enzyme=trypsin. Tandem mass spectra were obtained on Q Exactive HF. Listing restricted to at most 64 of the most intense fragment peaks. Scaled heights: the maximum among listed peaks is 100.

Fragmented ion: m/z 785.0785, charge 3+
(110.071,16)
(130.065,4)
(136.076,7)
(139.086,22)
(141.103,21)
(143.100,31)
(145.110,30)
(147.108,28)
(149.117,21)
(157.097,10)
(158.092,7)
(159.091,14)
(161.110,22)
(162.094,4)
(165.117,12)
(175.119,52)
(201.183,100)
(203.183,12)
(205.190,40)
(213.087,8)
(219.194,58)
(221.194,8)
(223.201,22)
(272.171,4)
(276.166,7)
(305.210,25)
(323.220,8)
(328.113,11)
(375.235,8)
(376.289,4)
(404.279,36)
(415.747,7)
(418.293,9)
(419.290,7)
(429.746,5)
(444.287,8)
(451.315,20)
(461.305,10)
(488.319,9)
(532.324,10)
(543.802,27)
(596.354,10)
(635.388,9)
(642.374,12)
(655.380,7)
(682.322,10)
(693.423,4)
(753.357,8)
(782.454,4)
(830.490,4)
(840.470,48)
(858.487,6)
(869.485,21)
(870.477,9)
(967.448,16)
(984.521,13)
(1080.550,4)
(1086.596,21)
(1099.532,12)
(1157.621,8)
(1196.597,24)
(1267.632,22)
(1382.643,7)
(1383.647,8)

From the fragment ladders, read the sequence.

Given a precursor m/z of 785.0785 and a charge of 3+, the neutral mass equals 2352.214 Da.

Series: y; read from: C-terminus; start: water plus a proton (19.018):
y1 175.119: +156.101 = R
y2 276.166: +101.047 = T
y3 375.235: +99.069 = V
y4 488.319: +113.084 = L/I
y5 635.388: +147.069 = F
y6 782.454: +147.066 = F
y7 869.485: +87.031 = S
y8 984.521: +115.036 = D
y9 1099.532: +115.011 = D
y10 1196.597: +97.065 = P
y11 1267.632: +71.035 = A
y12 1382.643: +115.011 = D
Delta (MH+ - last y): 970.58 = a gap (residues unknown)

b-ion ladder, read starting at the N-terminus, from a single proton (1.007):
b1 461.305: +460.298 = R with the terminal +304.21
b? 858.487: +397.182 = a gap (residues unknown)
b? 1086.596: +228.109 = a gap consistent with D + L/I, or E + V, or M + P
b? 1157.621: +71.025 = A

The complement of y 1382.643 lies 113.10 from b 858.487: L/I

From these steps alone: (itraq8)-R<397.182>LDAPDDSFFLVTR. Mass does not tell L from I, so L stands for either.

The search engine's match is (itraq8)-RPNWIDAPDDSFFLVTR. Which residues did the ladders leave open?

PNW accounts for the 397.182 gap (calc. 397.175).
Calculated mass 2352.217 Da; observed 2352.214 Da.

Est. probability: 0.99
Fragment ions: 175.119 y1; 840.470 b4-H2O; 543.802 b6^2+; 305.210 whole tag; 1196.597 y10; 1267.632 y11; 869.485 y7; 1086.596 b6; 159.091 W immonium; 984.521 y8; 1099.532 y9; 328.113 PDD internal; 461.305 b1; 488.319 y4; 635.388 y5; 1157.621 b7; 375.235 y3; 1383.647 y12 isotope; 158.092 y1-NH3; 276.166 y2; 655.380 b3-NH3; 1382.643 y12; 858.487 b4; 429.746 b4^2+; 782.454 y6; 830.490 a4